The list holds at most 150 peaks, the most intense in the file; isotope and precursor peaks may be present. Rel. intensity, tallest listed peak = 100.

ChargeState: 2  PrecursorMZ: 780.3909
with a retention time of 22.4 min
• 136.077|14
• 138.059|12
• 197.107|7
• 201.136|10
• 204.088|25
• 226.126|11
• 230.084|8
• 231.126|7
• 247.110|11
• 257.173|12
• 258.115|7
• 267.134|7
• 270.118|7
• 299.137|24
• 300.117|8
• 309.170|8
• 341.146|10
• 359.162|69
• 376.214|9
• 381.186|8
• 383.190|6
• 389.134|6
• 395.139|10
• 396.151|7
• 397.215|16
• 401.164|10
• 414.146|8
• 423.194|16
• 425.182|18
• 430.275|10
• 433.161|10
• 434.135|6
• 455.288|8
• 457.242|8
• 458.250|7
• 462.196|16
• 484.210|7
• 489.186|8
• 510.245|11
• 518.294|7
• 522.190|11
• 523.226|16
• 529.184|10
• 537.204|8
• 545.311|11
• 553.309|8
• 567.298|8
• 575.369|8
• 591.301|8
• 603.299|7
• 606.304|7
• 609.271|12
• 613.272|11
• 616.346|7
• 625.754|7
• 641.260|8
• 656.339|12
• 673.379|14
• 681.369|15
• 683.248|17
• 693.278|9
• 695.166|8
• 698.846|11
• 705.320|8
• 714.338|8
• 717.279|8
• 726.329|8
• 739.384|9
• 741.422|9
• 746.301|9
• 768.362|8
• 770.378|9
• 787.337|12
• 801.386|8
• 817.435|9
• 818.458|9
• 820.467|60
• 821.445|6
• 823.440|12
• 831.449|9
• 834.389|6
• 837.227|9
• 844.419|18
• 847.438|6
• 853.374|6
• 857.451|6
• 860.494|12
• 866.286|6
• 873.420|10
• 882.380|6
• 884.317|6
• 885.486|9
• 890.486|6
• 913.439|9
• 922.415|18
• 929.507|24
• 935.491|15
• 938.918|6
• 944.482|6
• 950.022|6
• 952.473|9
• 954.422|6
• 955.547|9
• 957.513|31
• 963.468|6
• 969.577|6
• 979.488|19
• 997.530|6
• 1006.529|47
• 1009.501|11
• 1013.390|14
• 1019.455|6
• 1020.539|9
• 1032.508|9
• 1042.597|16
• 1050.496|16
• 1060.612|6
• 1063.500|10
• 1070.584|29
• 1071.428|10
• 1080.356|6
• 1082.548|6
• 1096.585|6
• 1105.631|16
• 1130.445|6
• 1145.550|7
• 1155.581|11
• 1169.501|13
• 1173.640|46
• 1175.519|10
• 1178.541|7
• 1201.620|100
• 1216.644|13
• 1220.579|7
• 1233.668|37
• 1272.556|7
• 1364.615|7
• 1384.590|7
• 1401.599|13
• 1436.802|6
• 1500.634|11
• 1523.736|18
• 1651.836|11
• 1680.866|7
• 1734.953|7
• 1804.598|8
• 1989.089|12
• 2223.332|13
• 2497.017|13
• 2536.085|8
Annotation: 359.162 b3, 656.339 b6, 844.419 b8, 957.513 b9, 1070.584 b10, 1201.620 b11, 341.146 y3-H2O, 1082.548 y10-H2O, 726.329 b7-NH3, 929.507 a9, 1042.597 a10
Shortlist: {"SDRTPVSTIIMPNE": 0.90}
Modifications: none; Molecular formula: C65H110N18O24S; Monoisotopic mass: 1558.7661 Da; Matched intensity: 18%; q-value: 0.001; From protein: Lymphocyte antigen 75 (LY75, O60449); Protein's organism: Homo sapiens

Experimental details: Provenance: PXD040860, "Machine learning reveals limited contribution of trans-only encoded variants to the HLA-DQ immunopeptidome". Species of origin: Homo sapiens. Sample conditions: run type: fraction series; strain: IHW09052; material: HLA-homozygous B lymphoblastoid cells; medium: RPMI with 15% fetal bovine serum and sodium pyruvate; extract: HLA-DQ-bound peptides (SPVL3 antibody affinity eluate); fraction: RP-HPLC fraction 21. Note that the peptides were measured with no protease digestion. Acquired on TripleTOF 5600.